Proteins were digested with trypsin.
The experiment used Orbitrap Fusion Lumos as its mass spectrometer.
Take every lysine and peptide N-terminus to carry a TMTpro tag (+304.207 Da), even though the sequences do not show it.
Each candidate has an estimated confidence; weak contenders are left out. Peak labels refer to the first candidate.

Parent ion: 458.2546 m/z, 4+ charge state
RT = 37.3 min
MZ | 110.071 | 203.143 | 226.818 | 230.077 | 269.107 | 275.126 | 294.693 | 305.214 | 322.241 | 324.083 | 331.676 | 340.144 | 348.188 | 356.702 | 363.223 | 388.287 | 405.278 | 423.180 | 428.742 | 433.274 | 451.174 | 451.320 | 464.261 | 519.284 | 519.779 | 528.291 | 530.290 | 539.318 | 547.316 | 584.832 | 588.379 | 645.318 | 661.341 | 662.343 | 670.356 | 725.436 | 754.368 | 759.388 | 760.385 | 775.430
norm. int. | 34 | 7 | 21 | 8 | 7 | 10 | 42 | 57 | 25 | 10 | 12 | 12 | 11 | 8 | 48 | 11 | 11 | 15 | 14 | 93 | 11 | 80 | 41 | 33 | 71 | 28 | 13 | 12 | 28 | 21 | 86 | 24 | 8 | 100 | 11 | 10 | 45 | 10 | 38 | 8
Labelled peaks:
m/z 451.320: y1 +K
m/z 588.379: y2 +H
m/z 294.693: y2^2+
m/z 725.436: y3 +H
m/z 363.223: y3^2+
m/z 428.742: y4^2+ +M
m/z 464.261: y5^2+ +A
m/z 528.291: y6^2+ +Q
m/z 584.832: y7^2+ +L
m/z 433.274: b1 +Q
m/z 547.316: b2 +N
m/z 662.343: b3 +D
m/z 775.430: b4 +L
m/z 519.779: y6-NH3^2+
m/z 530.290: b2-NH3
m/z 645.318: b3-NH3
m/z 405.278: a1
m/z 230.077: int. ND
m/z 269.107: int. MH
m/z 275.126: int. HH
m/z 340.144: int. AMH
m/z 110.071: imm H
m/z 305.214: intact tag
Possible identities:
- QNDLQAMHHK (confident)
Mods: only the fixed ones
Elemental formula: C66[13C]14H130N20[15N]4O22S
Theoretical neutral mass: 1828.9863 Da
Precursor mass error: +1.6 ppm
Matched intensity: 75%
Measured neutral mass: 1828.989 Da